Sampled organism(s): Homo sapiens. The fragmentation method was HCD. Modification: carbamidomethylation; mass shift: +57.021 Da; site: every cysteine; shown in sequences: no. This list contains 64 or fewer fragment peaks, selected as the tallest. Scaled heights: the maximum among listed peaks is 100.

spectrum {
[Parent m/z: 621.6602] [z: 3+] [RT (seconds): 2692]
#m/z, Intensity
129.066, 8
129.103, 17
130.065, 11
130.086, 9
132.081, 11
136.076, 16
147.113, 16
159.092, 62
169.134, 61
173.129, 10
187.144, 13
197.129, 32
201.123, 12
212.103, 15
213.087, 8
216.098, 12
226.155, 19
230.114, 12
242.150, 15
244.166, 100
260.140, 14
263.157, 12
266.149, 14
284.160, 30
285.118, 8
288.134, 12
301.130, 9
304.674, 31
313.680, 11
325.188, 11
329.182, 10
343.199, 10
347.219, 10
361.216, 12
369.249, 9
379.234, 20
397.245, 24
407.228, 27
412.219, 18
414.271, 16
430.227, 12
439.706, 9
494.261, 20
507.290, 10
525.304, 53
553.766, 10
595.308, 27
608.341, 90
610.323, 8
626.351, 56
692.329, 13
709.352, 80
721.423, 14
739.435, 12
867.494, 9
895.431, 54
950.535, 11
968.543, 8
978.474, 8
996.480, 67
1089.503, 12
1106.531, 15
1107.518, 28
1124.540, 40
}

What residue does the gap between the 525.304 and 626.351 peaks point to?
The match is threonine (T): gap 101.047, residue mass 101.048.

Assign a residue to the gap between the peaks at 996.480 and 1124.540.
The residue matching the gap of 128.060 is glutamine (Q), residue mass 128.059.

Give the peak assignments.
147.113 → y1
244.166 → y2
407.228 → y3
494.261 → y4
595.308 → y5
709.352 → y6
895.431 → y7
996.480 → y8
1124.540 → y9
197.129 → b2
284.160 → b3
397.245 → b4
525.304 → b5
626.351 → b6
739.435 → b7
867.494 → b8
968.543 → b9
129.103 → y1-H2O
130.086 → y1-NH3
226.155 → y2-H2O
692.329 → y6-NH3
439.706 → y7-NH3(2+)
978.474 → y8-H2O
1106.531 → y9-H2O
1107.518 → y9-NH3
553.766 → y9-H2O(2+)
266.149 → b3-H2O
379.234 → b4-H2O
507.290 → b5-H2O
608.341 → b6-H2O
721.423 → b7-H2O
950.535 → b9-H2O
169.134 → a2
369.249 → a4
173.129 → int SL-CO
201.123 → int SL
212.103 → int QT-H2O
216.098 → int NT
230.114 → int QT
242.150 → int LQ
260.140 → int TW-CO
288.134 → int TW
301.130 → int WN
325.188 → int LQT-H2O
329.182 → int SLQ
343.199 → int LQT
430.227 → int SLQT
136.076 → immonium Y
159.092 → immonium W

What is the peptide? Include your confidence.
PVSLQTLQTWNTSYPK
P(correct): 99%

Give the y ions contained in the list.
y1, y2, y3, y4, y5, y6, y7, y8 and y9.